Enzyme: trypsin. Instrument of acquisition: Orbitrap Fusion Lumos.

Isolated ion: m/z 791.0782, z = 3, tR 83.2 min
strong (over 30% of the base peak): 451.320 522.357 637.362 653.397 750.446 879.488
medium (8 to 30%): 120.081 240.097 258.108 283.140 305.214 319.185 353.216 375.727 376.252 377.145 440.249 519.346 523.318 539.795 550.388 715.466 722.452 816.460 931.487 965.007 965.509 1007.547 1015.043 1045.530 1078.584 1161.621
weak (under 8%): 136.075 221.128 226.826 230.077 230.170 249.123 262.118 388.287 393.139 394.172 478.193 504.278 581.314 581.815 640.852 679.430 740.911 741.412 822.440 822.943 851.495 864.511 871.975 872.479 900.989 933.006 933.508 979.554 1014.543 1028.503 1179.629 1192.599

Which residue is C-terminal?
Lysine, i.e. K.

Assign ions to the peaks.
  637.36 b3
  522.36 y2
  451.32 y1
  879.49 b5
  750.45 b4
  653.40 y3
  816.46 y4
  1007.55 b6
  1078.58 b7
  376.25 b1
  377.15 FND internal
  523.32 b2
  120.08 immonium F
  1045.53 y6
  931.49 y5
  722.45 a4
  240.10 EQ-H2O internal
  1161.62 b8-H2O
  305.21 whole tag
  258.11 EQ internal
  1179.63 b8
  478.19 TFND internal
  221.13 TF-CO internal
  393.14 NDY internal
  136.08 immonium Y
  262.12 FN internal
  1192.60 y7
  851.50 a5
  230.08 ND internal
  1028.50 y6-NH3
  249.12 TF internal
  979.55 a6

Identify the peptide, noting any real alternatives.
[TMTpro]-AFNIEQATFNDYMAK[TMTpro]
ID confidence: 99%
Runners-up: none close

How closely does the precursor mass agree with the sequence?
The m/z should be 791.0798 in theory, so the error is -2.0 ppm.